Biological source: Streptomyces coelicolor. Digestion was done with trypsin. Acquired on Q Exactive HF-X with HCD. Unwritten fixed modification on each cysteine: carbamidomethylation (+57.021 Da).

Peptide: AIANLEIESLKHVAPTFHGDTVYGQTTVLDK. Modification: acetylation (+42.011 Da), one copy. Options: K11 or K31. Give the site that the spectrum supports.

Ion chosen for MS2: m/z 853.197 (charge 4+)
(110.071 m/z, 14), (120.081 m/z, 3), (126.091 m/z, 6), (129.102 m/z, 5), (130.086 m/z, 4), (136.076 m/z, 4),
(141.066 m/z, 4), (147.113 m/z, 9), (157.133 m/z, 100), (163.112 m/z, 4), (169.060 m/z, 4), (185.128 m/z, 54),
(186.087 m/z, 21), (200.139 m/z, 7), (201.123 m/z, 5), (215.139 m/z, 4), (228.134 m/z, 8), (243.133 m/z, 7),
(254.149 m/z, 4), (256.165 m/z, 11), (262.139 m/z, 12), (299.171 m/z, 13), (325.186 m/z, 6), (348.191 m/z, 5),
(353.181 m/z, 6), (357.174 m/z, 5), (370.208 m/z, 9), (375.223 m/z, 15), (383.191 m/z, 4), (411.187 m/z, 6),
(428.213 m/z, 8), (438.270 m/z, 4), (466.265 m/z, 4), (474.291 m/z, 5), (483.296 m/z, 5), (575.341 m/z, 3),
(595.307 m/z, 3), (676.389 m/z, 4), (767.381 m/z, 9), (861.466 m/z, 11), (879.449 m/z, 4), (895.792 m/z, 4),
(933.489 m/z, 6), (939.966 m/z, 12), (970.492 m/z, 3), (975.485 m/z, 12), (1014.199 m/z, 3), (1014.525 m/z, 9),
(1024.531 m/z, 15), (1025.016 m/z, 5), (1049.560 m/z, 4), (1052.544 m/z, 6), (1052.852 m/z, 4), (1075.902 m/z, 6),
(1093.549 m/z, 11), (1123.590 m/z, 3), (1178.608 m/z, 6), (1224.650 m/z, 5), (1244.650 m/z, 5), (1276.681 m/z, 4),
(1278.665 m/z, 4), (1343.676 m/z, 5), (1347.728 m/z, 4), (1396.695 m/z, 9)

The site that agrees with y(2) at 262.139, y(3) at 375.223 and y(9) at 1024.531 is K11 and not K31. The site is K11, that is, AIANLEIESLK(+42.01)HVAPTFHGDTVYGQTTVLDK.

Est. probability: 0.99
Assigned peaks:
157.133  a(2)
185.128  b(2)
186.087  internal-AN
375.223  y(3)
1024.531  y(9)
110.071  immonium H
299.171  internal-IAN
262.139  y(2)
975.485  y(18)^2
939.966  y(17)^2
256.165  b(3)
861.466  y(8)
147.113  y(1)
370.208  b(4)
1396.695  y(13)
1014.525  y(27)^3+i
767.381  y(14)^2
228.134  internal-NL
428.213  internal-ANLE
243.133  internal-LE
200.139  internal-NL-28
933.489  y(25)^3
126.091  immonium K(ac)-17
353.181  b(4)-17
1178.608  y(21)^2
474.291  y(4)
129.102  y(1)-18
201.123  internal-SL
483.296  b(5)
1025.016  y(19)^2
357.174  internal-NLE
1224.650  y(11)
130.086  y(1)-17
136.076  immonium Y
215.139  internal-LE-28
676.389  y(6)
1278.665  y(23)^2
466.265  b(5)-17
895.792  y(24)^3
120.081  immonium F
575.341  y(5)
1123.590  y(10)
1014.199  y(27)^3
595.307  b(6)-17